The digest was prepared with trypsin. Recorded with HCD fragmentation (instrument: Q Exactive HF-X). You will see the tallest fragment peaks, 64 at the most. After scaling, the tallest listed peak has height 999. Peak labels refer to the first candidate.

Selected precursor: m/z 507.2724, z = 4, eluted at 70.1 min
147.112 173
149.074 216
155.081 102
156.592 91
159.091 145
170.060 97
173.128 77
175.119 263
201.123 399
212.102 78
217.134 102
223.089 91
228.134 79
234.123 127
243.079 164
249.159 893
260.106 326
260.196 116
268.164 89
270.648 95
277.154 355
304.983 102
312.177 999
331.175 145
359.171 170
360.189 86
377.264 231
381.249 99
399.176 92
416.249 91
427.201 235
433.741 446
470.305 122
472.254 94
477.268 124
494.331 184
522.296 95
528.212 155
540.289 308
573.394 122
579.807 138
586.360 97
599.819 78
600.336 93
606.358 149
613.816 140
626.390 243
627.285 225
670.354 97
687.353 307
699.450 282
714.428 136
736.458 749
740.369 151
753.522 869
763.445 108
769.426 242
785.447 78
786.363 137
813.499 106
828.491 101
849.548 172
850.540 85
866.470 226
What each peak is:
175.12  y1 +R
312.18  y2 +H
156.59  y2^2
427.20  y3 +D
540.29  y4 +I
270.65  y4^2
687.35  y5 +F
579.81  y10^2
399.18  b3 +NFH
528.21  b4 +E
627.29  b5 +V
740.37  b6 +L
613.82  b11^2
670.35  b12^2 +L
234.12  a2
212.10  int PGG
359.17  int PGGF
472.25  int PGGFL
Assignment: NFHEVLKPGGFLFIDHR
Assignment confidence: near certain
Modifications: none
Chemical formula: C96H140N26O23
Mass error: +1.0 ppm
Share of listed intensity explained: 29%
Precursor neutral mass: 2025.060 Da
Probably co-isolated: WELQLVAR/2 at m/z 507.79, with y5 586.36, y6 699.45, b6 769.43, y7 828.49